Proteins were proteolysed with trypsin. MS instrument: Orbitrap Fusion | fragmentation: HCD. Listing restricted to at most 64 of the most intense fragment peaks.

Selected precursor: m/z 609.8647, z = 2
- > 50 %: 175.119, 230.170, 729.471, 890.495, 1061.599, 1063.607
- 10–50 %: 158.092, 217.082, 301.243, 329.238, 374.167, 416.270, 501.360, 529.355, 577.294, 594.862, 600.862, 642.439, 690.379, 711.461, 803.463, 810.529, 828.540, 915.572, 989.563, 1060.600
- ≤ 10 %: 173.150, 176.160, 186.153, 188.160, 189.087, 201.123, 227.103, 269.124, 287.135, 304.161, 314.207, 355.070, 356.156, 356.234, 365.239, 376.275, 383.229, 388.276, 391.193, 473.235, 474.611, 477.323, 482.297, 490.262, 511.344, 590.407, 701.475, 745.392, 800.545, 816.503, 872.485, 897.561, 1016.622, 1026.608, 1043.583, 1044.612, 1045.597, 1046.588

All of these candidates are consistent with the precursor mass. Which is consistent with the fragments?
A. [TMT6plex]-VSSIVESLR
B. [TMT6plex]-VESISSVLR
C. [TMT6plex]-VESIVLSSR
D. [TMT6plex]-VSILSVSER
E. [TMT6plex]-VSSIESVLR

D - [TMT6plex]-VSILSVSER. Totals of matched b and y ions: 6 for A, 4 for B, 4 for C, 16 for D and 6 for E.

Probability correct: 99%
Annotation:
158.092	y1-NH3
175.119	y1
189.087	int SE-CO
201.123	int SI
217.082	int SE
230.170	intact tag
287.135	y2-NH3
301.243	a1
304.161	y2
314.207	int SIL
329.238	b1
374.167	y3-NH3
388.276	a2
391.193	y3
416.270	b2
473.235	y4-NH3
490.262	y4
501.360	a3
511.344	b3-H2O
529.355	b3
577.294	y5
600.862	precursor-H2O^2
642.439	b4
690.379	y6
701.475	a5
711.461	b5-H2O
729.471	b5
800.545	a6
803.463	y7
810.529	b6-H2O
828.540	b6
872.485	y8-H2O
890.495	y8
897.561	b7-H2O
915.572	b7
1016.622	a8
1026.608	b8-H2O
1044.612	b8